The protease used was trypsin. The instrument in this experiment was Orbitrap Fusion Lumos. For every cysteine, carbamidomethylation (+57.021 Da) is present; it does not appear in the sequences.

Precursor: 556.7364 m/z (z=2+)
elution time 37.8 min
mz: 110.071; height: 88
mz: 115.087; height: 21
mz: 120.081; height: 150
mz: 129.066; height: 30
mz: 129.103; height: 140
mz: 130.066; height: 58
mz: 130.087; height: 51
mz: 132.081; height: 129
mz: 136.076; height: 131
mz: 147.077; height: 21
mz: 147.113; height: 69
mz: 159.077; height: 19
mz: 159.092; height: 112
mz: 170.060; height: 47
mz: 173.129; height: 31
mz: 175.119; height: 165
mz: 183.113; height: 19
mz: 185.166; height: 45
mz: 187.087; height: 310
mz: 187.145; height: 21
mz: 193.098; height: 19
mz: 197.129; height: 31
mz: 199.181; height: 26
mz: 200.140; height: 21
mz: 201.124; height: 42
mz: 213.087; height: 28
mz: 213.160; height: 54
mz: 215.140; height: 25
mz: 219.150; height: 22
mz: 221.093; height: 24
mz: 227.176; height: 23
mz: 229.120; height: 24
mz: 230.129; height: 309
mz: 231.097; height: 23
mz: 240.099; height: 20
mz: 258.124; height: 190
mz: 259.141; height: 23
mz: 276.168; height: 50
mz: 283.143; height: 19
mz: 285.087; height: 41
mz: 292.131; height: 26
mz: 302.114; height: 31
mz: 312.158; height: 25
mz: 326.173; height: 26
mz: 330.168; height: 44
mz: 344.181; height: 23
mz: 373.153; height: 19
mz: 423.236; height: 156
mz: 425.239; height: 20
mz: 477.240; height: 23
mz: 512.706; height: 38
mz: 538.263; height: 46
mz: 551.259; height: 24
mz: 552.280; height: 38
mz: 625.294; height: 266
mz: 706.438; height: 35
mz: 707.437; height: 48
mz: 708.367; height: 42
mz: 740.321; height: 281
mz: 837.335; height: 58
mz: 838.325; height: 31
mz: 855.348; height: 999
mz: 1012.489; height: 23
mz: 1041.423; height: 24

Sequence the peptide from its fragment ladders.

At charge 2+, a precursor m/z of 556.7364 gives a neutral mass of 1111.458 Da.

y ladder, starting at 19.018 for water plus a proton, read from the C-terminus:
y1 175.119: +156.101 = R
y2 276.168: +101.049 = T
y3 423.236: +147.068 = F
y4 538.263: +115.027 = D
y5 625.294: +87.031 = S
y6 740.321: +115.027 = D
y7 855.348: +115.027 = D
y8 1041.423: +186.075 = W
What is left from the last y ion to MH+: 71.04 = A

With a proton (1.007) as the starting point, the b ladder from the N-terminus reads:
b2 258.124: +257.117 = a gap consistent with A + W, or E + Q
b3 373.153: +115.029 = D

The matched sequence, AWDDSDFTR, has a theoretical mass of 1111.457 Da.

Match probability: 99%
Annotated peaks:
175.119,y1
276.168,y2
423.236,y3
538.263,y4
625.294,y5
740.321,y6
855.348,y7
1041.423,y8
258.124,b2
373.153,b3
259.141,y2-NH3
837.335,y7-H2O
838.325,y7-NH3
512.706,y8-NH3^2+
230.129,a2
302.114,internal WD
120.081,immonium F
159.092,immonium W